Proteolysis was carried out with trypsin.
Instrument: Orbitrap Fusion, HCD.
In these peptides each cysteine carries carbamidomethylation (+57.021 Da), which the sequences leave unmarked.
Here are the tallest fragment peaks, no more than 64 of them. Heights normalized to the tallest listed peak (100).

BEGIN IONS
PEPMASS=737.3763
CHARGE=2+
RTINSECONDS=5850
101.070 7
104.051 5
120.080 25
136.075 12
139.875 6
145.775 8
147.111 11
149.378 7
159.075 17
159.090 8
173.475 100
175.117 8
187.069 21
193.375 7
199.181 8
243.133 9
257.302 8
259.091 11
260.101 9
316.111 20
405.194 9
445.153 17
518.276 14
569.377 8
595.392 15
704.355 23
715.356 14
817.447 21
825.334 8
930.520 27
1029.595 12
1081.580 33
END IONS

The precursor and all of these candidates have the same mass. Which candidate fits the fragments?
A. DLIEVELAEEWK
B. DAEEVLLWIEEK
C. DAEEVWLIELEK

(B)

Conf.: almost certain
Peak identities:
y1 147.11
y3 405.19
y4 518.28
y5 704.36
y7 930.52
y8 1029.60
b2 187.07
b3 316.11
b4 445.15
a2 159.08
imm W 159.09